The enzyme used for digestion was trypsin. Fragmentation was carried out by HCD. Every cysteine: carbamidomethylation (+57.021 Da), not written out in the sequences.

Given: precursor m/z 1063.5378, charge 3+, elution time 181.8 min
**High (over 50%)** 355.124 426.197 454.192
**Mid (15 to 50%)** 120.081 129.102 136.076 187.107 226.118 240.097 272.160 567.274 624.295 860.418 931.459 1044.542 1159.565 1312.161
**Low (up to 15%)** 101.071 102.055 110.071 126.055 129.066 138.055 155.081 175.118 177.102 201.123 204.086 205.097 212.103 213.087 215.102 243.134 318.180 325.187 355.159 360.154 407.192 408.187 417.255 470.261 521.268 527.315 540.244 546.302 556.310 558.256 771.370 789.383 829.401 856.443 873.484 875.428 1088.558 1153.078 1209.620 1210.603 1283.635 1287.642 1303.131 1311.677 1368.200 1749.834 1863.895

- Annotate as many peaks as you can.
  {"imm Q": 101.071, "imm E": 102.055, "imm F": 120.081, "y1-H2O": 129.102, "internal-GF-CO": 177.102, "internal-DV-CO": 187.107, "internal-GF": 205.097, "a2": 212.103, "internal-DV": 215.102, "b2": 240.097, "internal-LE": 243.134, "internal-LGF": 318.180, "b3": 355.124, "y3": 417.255, "a4": 426.197, "b4": 454.192, "y4": 546.302, "b5": 567.274, "b6": 624.295, "b7": 771.370, "y6": 789.383, "y7": 860.418, "y15++": 875.428, "y8": 931.459, "y9": 1044.542, "y19++": 1088.558, "y20++": 1153.078, "y10": 1159.565, "y21++": 1209.620, "y11": 1287.642, "y23-NH3++": 1303.131, "y23++": 1311.677, "y24++": 1368.200, "y15": 1749.834}

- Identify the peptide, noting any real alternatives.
  #1 [-17.0265]-QQDVLGFLEANKIGFEEKDIAANEENRK | almost certain, 99%

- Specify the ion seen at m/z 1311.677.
  The ion y23++ gives the peak at m/z 1311.677; it corresponds to the last 23 residues (GFLEANKIGFEEKDIAANEENRK), charge 2+.